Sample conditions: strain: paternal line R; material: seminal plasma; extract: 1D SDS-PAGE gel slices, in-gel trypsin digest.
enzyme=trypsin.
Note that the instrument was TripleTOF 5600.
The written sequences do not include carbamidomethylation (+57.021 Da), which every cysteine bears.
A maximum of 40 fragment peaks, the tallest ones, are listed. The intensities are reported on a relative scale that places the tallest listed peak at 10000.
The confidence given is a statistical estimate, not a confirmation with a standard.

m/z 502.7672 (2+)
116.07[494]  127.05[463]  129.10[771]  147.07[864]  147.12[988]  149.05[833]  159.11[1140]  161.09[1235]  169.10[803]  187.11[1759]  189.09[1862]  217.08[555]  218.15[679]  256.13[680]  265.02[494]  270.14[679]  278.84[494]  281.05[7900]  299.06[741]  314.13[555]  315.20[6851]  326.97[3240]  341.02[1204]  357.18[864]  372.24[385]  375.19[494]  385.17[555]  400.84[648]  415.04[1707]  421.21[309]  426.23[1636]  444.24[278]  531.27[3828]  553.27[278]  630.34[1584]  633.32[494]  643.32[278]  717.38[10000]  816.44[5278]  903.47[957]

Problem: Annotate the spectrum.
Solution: {"218.15": "y2", "315.20": "y3", "444.24": "y4", "531.27": "y5", "630.34": "y6", "717.38": "y7", "816.44": "y8", "903.47": "y9", "189.09": "b2", "375.19": "b4", "129.10": "y1-H2O", "426.23": "y4-H2O", "357.18": "b4-H2O", "161.09": "a2", "169.10": "int(PA)", "187.11": "int(SV)", "217.08": "int(SE)", "314.13": "int(SEP)", "385.17": "int(SEPA)"}

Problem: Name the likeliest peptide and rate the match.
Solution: TSVSVSEPAK
How sure: 99%

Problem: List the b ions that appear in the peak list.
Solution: b2 and b4.